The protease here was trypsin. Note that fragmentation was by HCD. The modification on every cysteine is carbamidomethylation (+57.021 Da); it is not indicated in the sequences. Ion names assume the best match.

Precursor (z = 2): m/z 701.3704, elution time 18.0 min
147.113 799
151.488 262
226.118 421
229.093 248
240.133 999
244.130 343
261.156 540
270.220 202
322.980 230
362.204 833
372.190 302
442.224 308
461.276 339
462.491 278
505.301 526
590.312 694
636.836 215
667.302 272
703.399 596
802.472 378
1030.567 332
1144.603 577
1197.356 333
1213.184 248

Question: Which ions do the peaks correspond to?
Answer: 147.113 -> y1, 229.093 -> int. NN, 240.133 -> b2-18, 244.130 -> y2-17, 261.156 -> y2, 362.204 -> y3, 372.190 -> b3, 461.276 -> y4, 590.312 -> y5, 636.836 -> y11^2+, 703.399 -> y6, 802.472 -> y7, 1030.567 -> y9, 1144.603 -> y10

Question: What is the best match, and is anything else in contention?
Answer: {"EKNNNVIEVTNK": "high"}

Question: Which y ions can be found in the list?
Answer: y1, y2, y3, y4, y5, y6, y7, y9, y10 and y11.

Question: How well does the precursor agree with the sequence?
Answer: With a calculated m/z of 701.3703, the error comes to +0.2 ppm.

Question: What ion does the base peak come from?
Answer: m/z 240.133 = b2-18; the first 2 residues (EK), charge 1+ after loss of water.

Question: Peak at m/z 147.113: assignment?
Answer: m/z 147.113: y1, the last residue (K), charge 1+.